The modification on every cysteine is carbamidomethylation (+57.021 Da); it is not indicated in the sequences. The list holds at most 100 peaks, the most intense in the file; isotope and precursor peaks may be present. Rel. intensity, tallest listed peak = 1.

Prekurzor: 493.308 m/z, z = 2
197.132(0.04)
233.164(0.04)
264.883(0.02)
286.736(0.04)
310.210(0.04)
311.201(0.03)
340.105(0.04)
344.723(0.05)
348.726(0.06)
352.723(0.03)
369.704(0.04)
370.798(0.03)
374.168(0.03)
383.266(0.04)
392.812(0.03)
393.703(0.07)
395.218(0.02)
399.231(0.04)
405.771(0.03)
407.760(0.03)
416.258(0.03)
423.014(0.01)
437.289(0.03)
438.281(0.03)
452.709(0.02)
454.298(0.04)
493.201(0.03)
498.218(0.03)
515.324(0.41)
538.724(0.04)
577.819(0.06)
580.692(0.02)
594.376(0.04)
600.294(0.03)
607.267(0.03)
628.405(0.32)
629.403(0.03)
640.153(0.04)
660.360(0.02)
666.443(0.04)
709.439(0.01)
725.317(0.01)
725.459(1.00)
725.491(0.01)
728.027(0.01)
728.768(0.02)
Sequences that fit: {"FLPLVQLR": "90%"}
Mods: none; Explained intensity: 62%; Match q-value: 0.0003; Source protein: Hydroxysteroid (17-beta) dehydrogenase 1 (HSD17B1, Q1JQD0); Location: 260-267; Taxon: Bos taurus; Precursor neutral mass: 984.601 Da
Ion assignments: 416.258 y3, 515.324 y4, 628.405 y5, 725.459 y6, 399.231 y3-NH3, 233.164 a2, 310.210 PLV internal, 629.403 y5 M+1

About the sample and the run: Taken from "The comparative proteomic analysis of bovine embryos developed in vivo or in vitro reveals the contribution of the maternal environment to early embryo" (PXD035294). Species sampled: Bos taurus. The study compares the proteome of bovine embryos developed in vivo (recovered from superovulated, inseminated donors) with embryos produced in vitro, to assess the maternal contribution to early development. Pools of 4 grade-1 embryos at five stages (4-6 cell, 8-12 cell, morula, compact morula, blastocyst) were analysed by label-free quantitative nanoLC-MS/MS, with 3-4 pools per origin and stage. Peptides were generated by digestion with trypsin. The peptides were measured on timsTOF.